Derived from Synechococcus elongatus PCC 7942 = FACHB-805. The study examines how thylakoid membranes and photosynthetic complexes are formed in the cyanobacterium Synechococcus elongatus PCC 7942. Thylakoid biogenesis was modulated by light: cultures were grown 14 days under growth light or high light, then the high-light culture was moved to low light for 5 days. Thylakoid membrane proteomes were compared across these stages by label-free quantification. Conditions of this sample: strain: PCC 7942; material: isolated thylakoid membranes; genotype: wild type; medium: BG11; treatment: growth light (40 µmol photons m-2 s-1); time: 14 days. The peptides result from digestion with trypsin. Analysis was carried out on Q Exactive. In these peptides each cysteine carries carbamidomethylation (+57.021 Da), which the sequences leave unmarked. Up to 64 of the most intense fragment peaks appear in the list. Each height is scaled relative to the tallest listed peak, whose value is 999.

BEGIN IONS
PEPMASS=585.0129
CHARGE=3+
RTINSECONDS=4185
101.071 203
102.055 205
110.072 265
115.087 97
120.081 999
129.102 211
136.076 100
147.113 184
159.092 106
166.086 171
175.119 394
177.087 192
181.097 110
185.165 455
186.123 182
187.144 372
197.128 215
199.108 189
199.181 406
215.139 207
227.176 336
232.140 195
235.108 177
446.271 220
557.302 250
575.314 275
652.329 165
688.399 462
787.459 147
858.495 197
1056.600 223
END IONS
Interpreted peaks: 175.119 y1+ +R, 446.271 y4+ +SAL, 575.314 y5+ +E, 688.399 y6+ +L, 787.459 y7+ +V, 858.495 y8+ +A, 1056.600 y10+ +PT, 227.176 b2+ +IL, 557.302 y5-H2O+, 199.181 a2+, 102.055 imm. E
Best match: ILAASAGLPTAVLESALR
Confidence: probable, 90%
Mods: none
Elemental formula: C78H137N21O24
Calculated mass: 1752.0145 Da
Precursor error: +1.3 ppm
Intensity explained: 39%
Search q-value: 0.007
Precursor neutral mass: 1752.017 Da
Stretches of unproven order: A3-L8, P9-T10, S15-L17